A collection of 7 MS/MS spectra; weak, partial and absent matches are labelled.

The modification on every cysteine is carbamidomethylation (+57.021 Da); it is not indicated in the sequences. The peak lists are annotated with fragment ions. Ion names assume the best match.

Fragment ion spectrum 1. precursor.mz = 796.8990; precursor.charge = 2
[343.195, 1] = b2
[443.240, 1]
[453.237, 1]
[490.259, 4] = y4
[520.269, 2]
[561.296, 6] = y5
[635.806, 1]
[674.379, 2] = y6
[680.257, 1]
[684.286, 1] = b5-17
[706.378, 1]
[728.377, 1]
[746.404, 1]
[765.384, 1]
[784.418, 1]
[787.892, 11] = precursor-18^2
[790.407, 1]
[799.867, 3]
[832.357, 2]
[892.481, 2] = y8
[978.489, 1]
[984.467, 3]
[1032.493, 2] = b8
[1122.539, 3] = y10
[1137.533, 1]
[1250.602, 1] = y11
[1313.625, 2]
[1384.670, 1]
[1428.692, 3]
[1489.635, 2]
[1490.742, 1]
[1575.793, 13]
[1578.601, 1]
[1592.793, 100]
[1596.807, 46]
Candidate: QK[hydroxyisobutyryl]QDDFALASQQK (70%)
Observed mass: 1591.783 Da

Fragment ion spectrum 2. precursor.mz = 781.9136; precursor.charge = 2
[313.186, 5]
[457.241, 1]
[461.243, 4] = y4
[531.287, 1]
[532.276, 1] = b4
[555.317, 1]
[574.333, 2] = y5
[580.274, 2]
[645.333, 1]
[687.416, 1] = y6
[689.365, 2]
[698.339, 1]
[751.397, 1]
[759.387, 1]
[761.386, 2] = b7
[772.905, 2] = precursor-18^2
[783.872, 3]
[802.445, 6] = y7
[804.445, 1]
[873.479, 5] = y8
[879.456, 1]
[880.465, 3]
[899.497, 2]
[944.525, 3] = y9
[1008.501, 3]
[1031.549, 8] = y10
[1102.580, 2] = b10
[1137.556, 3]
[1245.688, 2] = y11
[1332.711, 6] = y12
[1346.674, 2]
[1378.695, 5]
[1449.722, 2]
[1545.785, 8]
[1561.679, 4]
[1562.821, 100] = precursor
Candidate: VMSK[hydroxyisobutyryl]SAADLISQAR (90%)
Modifications: hydroxyisobutyrylation on K4 | Matched intensity: 73% | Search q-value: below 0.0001 | Organism: Mus musculus | Observed mass: 1561.813 Da

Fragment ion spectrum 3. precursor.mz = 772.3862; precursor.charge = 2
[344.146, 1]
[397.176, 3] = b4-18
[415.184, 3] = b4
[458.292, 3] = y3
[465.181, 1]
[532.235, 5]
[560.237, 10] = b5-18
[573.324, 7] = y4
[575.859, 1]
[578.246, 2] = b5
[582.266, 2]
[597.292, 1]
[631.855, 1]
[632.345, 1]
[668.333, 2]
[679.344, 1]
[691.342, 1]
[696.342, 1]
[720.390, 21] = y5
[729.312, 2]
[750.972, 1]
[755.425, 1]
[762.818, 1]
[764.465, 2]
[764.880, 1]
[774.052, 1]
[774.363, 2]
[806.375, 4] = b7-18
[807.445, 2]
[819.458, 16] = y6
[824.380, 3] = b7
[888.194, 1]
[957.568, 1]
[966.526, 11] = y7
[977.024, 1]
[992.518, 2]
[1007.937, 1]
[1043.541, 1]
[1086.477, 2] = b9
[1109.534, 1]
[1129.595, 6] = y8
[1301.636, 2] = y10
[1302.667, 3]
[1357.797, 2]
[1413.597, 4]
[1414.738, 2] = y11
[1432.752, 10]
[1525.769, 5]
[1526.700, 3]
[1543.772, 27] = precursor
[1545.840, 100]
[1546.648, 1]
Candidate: ELGDYFVFDPK[hydroxyisobutyryl]K (85%); ELGDYFVFDPKK[hydroxyisobutyryl] (5%)
Modifications: hydroxyisobutyrylation on K11 | Matched intensity: 42% | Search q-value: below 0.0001 | Organism: Mus musculus | Observed mass: 1542.758 Da

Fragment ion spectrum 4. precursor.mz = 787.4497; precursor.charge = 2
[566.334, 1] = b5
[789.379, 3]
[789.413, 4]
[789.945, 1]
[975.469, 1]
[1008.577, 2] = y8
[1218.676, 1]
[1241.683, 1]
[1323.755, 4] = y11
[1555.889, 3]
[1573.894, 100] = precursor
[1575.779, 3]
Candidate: HITTLQASFLTK[hydroxyisobutyryl]K (30%); HITTLQASFLTKK[hydroxyisobutyryl] (10%)
Observed mass: 1572.885 Da

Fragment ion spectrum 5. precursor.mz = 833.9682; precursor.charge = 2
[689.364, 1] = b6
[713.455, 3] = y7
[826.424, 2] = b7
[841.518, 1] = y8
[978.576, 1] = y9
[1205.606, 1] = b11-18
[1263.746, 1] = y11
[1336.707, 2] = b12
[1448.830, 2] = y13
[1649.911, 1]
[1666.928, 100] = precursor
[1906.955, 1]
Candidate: AFGQAK[hydroxyisobutyryl]HQPTAIIAK (40%)
Observed mass: 1665.922 Da

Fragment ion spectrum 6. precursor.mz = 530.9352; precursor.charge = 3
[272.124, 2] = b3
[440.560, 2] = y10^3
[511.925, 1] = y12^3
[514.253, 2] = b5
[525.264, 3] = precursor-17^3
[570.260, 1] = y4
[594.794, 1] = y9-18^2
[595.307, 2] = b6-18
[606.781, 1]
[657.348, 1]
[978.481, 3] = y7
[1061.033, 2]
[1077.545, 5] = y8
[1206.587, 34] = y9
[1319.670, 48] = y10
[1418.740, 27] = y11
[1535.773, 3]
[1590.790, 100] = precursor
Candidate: GDVIEVHGK[hydroxyisobutyryl]HEER (90%)
Modifications: hydroxyisobutyrylation on K9 | Matched intensity: 97% | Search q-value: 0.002 | Organism: Mus musculus | Observed mass: 1589.784 Da

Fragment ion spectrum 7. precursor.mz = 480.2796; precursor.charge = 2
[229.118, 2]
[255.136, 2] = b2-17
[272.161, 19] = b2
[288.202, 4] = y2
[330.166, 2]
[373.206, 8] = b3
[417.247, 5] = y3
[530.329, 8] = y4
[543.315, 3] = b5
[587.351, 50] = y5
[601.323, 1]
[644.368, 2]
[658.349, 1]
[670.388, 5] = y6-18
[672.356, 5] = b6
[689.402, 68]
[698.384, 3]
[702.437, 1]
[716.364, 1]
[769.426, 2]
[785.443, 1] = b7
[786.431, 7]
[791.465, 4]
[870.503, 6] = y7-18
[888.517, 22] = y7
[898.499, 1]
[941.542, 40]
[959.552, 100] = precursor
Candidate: AK[Lactyl]TGLEIR (75%)
Observed mass: 958.545 Da

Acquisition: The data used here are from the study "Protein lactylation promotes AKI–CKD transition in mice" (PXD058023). Sample origin: Mus musculus. The proteins underwent trypsin digestion. Spectra were acquired on timsTOF Pro. The software merged each recognised isotope cluster into one peak at charge 1.